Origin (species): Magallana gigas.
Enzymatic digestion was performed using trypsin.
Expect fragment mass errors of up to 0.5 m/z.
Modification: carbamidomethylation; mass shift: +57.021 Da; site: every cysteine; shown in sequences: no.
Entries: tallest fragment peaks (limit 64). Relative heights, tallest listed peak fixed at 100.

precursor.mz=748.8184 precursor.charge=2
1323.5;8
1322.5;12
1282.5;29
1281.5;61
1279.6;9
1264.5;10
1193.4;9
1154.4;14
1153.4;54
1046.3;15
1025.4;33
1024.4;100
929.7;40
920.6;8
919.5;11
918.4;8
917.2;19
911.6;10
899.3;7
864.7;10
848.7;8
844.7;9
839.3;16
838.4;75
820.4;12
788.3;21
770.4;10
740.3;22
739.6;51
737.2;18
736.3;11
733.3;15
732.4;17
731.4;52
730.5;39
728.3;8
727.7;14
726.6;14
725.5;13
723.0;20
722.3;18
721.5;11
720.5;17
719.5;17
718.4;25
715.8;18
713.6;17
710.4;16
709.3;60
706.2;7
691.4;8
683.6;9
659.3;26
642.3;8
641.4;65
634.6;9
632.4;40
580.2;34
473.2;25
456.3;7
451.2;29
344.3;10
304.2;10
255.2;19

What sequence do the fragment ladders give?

Precursor record: m/z 748.8184 | charge 2+ | neutral mass 1495.622 Da.

y ladder as read from the C-terminus, with water plus a proton (19.018) as the base:
y2 304.2: +285.2 = perhaps E + R, or V + W (order unknown)
y3 451.2: +147.0 = F
y4 580.2: +129.0 = E
y5 709.3: +129.1 = E
y6 838.4: +129.1 = E
y7 1024.4: +186.0 = W
y8 1153.4: +129.0 = E
y9 1281.5: +128.1 = K/Q
What remains between the final y ion and the whole peptide (MH+)? 215.1 = perhaps K/Q + S, or N + T (order unknown)

b ions read from the N-terminal end; the starting point is a proton (1.007):
b(n) 344.3: +343.3 = a gap, not read here
b(n) 473.2: +128.9 = E
b(n) 659.3: +186.1 = W
b(n) 788.3: +129.0 = E
b(n) 917.2: +128.9 = E
b(n) 1046.3: +129.1 = E
b(n) 1193.4: +147.1 = F
b(n) 1322.5: +129.1 = E
From the last b ion to the whole peptide (MH+, less water): 156.1 = R

From these steps alone: <gap 215.1>(K/Q)EWEEEFER.

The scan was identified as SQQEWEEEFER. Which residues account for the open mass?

SQ accounts for the 215.1 gap (calc. 215.091).
The peptide's calculated mass is 1495.622 Da.

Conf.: almost certain, 99%
Matched peaks:
304.2: y2
344.3: b3
451.2: y3
456.3: b4-NH3
473.2: b4
580.2: y4
632.4: y9-H2O 2+
641.4: y9 2+
659.3: b5
691.4: y5-H2O
709.3: y5
710.4: y5 iso1
739.6: p-H2O 2+
770.4: b6-H2O
788.3: b6
838.4: y6
839.3: y6 iso1
899.3: b7-H2O
917.2: b7
918.4: b7 iso1
1024.4: y7
1025.4: y7 iso1
1046.3: b8
1153.4: y8
1154.4: y8 iso1
1193.4: b9
1264.5: y9-NH3
1281.5: y9
1282.5: y9 iso1
1322.5: b10
1323.5: b10 iso1